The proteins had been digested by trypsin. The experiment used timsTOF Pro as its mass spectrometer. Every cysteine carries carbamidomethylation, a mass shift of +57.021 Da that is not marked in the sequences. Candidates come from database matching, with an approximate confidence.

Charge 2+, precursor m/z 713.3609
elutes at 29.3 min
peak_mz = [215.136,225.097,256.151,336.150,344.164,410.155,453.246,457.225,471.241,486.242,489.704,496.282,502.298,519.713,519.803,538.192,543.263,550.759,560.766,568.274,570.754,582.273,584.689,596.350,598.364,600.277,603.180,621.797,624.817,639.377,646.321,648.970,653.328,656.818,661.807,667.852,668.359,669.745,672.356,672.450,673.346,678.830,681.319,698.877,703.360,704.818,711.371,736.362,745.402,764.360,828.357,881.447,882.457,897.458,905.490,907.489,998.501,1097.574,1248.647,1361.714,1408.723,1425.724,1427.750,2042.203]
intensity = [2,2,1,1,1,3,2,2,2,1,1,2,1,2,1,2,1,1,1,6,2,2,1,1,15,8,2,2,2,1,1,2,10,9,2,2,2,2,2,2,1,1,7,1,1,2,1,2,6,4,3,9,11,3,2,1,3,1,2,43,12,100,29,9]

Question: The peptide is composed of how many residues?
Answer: Residues: 12.

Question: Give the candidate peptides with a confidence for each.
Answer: ILDDSHM[+15.9949]PLVNR, secure, 99%

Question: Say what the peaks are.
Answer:
  598.364 y5
  882.457 y7
  653.328 a6
  656.818 y11++
  600.277 y10++
  681.319 b6
  745.402 y6
  568.274 y10-CH4SO++
  764.360 b7-CH4SO
  828.357 b7
  905.490 y8-CH4SO
  624.817 y11-CH4SO++
  457.225 b4